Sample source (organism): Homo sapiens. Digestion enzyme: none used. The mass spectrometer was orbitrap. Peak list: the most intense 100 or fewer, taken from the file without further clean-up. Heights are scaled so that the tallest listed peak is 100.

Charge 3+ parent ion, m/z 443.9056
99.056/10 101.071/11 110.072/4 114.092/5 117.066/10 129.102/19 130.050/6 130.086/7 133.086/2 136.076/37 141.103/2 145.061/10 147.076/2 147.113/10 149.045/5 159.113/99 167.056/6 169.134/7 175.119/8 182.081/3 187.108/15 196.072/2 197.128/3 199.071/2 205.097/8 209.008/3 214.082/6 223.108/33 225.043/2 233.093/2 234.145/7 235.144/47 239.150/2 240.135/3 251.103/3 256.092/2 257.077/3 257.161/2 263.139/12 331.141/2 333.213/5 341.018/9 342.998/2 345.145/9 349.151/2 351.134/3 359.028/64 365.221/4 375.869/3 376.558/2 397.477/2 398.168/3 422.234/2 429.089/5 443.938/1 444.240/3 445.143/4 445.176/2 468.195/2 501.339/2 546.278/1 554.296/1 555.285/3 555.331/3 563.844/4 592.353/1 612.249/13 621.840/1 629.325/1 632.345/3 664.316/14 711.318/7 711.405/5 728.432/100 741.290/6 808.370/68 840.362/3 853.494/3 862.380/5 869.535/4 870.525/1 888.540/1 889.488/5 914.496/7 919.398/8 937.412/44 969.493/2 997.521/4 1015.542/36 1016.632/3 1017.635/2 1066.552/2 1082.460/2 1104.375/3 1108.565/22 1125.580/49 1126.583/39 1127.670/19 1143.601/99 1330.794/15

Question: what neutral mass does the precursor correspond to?
Result 1328.695 Da; calc: (m/z − 1.00728) × 3.

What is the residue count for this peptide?
A total of 11 residues.

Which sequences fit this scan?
{"SVQTADHRFLR": "99%"}

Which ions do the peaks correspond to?
| m/z | ion |
|---|---|
| 101.07 | immonium Q |
| 110.07 | immonium H |
| 159.11 | a2 |
| 175.12 | y1 |
| 187.11 | b2 |
| 422.23 | y6++ |
| 621.84 | y10++ |
| 711.41 | y5-NH3 |
| 728.43 | y5 |
| 914.50 | y7 |
| 1015.54 | y8 |
| 1143.60 | y9 |

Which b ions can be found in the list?
b2.

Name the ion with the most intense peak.
Peak m/z 728.432 -> y5: the last 5 residues (HRFLR), charge 1+.